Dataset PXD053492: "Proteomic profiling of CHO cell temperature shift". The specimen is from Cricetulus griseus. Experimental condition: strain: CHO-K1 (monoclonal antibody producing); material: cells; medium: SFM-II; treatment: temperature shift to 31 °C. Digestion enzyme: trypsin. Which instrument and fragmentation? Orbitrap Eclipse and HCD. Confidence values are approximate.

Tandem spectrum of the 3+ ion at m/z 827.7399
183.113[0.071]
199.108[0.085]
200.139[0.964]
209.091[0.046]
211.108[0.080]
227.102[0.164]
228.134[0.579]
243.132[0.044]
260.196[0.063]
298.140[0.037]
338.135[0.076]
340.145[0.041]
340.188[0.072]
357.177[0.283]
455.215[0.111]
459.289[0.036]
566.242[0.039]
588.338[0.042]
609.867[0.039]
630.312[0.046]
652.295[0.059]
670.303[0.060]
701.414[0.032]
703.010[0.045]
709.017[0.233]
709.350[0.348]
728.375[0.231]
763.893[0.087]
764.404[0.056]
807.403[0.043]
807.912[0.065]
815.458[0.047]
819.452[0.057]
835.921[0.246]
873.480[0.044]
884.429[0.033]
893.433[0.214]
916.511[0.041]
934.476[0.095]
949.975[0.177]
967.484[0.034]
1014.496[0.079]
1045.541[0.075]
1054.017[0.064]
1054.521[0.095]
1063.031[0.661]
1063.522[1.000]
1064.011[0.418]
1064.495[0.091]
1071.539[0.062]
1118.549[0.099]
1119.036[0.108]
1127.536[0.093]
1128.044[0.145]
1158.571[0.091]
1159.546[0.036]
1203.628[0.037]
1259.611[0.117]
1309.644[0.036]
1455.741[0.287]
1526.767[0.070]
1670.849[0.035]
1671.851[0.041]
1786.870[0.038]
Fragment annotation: 260.20 y2 | 819.45 y8 | 934.48 y9 | 1071.54 y10 | 1158.57 y11 | 1259.61 y12 | 630.31 y12(2+) | 1455.74 y14 | 728.38 y14(2+) | 1526.77 y15 | 763.89 y15(2+) | 807.40 y16(2+) | 1670.85 y17 | 835.92 y17(2+) | 893.43 y18(2+) | 949.98 y19(2+) | 1014.50 y20(2+) | 1063.03 y21(2+) | 709.02 y21(3+) | 1127.54 y22(2+) | 228.13 b2 | 357.18 b3 | 1054.52 y10-NH3 | 884.43 y18-H2O(2+) | 1054.02 y21-H2O(2+) | 1118.55 y22-H2O(2+) | 1119.04 y22-NH3(2+) | 211.11 b2-NH3 | 340.15 b3-NH3 | 566.24 b5-NH3 | 1159.55 b23-NH3(2+) | 200.14 a2 | 199.11 internal EP-CO | 209.09 internal EP-H2O | 227.10 internal EP | 243.13 internal IE | 340.19 internal IEP | 455.22 internal PELD | 709.35 y21(3+) iso1 | 1128.04 y22(2+) iso1 | 1671.85 y17 iso1
Potential peptides:
#1 NIEPELDGSAPVTSHDSSTNGLIK [near certain]
PTMs: none
Molecular formula: C104H169N29O41
Mass error: -2.1 ppm
Intensity explained: 72%
Backbone bonds with an ion: 15 of 23
Neutral mass: 2480.198 Da